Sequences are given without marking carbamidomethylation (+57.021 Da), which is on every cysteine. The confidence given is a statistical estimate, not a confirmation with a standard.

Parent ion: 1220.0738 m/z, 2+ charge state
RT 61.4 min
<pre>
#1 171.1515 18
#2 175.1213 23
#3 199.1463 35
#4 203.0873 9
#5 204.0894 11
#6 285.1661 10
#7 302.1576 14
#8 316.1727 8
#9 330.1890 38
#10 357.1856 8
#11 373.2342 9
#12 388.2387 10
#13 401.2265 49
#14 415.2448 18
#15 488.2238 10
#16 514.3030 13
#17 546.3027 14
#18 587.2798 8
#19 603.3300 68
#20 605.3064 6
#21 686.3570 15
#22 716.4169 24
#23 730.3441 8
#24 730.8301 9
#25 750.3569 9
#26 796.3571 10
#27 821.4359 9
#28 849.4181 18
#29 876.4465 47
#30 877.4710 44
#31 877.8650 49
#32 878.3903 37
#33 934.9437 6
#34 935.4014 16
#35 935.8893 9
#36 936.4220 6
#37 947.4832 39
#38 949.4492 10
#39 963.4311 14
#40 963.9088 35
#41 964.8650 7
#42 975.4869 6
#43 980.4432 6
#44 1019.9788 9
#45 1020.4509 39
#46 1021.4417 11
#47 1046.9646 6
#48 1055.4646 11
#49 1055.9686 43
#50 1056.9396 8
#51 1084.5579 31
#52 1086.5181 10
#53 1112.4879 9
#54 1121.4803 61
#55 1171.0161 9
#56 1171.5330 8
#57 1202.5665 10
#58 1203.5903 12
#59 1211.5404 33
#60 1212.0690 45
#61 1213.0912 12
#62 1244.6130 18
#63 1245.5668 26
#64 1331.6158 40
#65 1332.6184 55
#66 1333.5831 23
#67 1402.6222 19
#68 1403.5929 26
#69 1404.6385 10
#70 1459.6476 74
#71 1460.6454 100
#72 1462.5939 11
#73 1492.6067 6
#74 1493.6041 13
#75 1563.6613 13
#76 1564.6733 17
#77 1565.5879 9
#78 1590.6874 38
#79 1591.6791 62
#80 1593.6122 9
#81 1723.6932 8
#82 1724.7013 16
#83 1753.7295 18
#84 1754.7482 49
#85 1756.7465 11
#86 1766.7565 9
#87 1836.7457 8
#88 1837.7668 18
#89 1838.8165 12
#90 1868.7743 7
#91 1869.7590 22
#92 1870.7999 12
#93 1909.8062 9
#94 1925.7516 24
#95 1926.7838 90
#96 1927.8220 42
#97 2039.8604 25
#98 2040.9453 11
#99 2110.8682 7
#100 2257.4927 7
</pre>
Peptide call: VVMALGDYMGASCHACIGGTNVR (prob. 99%)
PTMs: only the fixed ones; Elemental formula: C100H163N31O32S4; Calculated monoisotopic mass: 2438.0963 Da; Precursor mass error: +15.0 ppm; Explained intensity: 44%; From protein: Eukaryotic initiation factor 4A-I (EIF4A1, P60842); Position in protein: 119-141; Species: Homo sapiens; Observed mass: 2438.133 Da
Peak annotations: 175.1213 -> y1; 546.3027 -> y5; 603.3300 -> y6; 716.4169 -> y7; 876.4465 -> y8; 947.4832 -> y9; 1331.6158 -> y12; 1402.6222 -> y13; 1459.6476 -> y14; 730.3441 -> y14^2; 1590.6874 -> y15; 1753.7295 -> y16; 1868.7743 -> y17; 1055.4646 -> y20^2; 199.1463 -> b2; 330.1890 -> b3; 401.2265 -> b4; 514.3030 -> b5; 686.3570 -> b7; 849.4181 -> b8; 980.4432 -> b9; 1563.6613 -> b15; 1723.6932 -> b16; 1046.9646 -> y20-17^2; 1112.4879 -> y21-17^2; 171.1515 -> a2; 1211.5404 -> p-17^2; 316.1727 -> int. MAL; 1332.6184 -> y12 M+1; 1460.6454 -> y14 M+1; 1564.6733 -> b15 M+1; 1591.6791 -> y15 M+1; 1724.7013 -> b16 M+1

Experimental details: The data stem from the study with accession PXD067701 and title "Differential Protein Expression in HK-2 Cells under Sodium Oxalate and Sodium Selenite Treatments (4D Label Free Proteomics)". Origin (species): Homo sapiens. Urea lysis, FASP trypsin digestion; nanoLC (EASY nLC 1200, 30 cm C18, 150 min gradient) on Q Exactive HF-X, data-dependent acquisition, HCD top 60. Sample details: strain: HK-2; material: cells. Digested with trypsin. Fragmentation was carried out by HCD.